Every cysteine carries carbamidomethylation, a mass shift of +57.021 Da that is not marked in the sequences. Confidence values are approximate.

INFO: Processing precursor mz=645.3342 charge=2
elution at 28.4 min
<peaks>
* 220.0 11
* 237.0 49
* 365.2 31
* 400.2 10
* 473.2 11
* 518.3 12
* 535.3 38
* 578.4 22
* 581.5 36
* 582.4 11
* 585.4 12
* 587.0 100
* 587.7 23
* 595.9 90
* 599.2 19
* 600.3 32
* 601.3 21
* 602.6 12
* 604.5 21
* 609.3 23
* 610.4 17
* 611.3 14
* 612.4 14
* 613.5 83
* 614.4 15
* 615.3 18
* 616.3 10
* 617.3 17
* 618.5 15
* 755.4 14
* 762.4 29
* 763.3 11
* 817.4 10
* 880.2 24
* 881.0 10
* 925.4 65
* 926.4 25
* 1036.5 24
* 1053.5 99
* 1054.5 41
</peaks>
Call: VHQYQVSVSSR
Estimated confidence: 0.99
Mods: none | Elemental formula: C55H88N18O18 | Error: +1.1 ppm | Bond coverage: 5 of 10 | Order not shown by the fragments: Q5-V6, S7-R11
Annotation:
237.0,b2
365.2,b3
535.3,y5
595.9,y10++
617.3,y6-NH3
755.4,b6
762.4,y7
763.3,y7 iso1
925.4,y8
926.4,y8 iso1
1036.5,y9-NH3
1053.5,y9
1054.5,y9 iso1

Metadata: Species of origin: Trypanosoma cruzi Dm28c. Recorded for this sample: strain: Dm28c; genotype: wild type. Digestion of the proteins employed trypsin. Instrument | LTQ Orbitrap XL ETD. Fragment masses are of low resolution, good to about 0.5 m/z.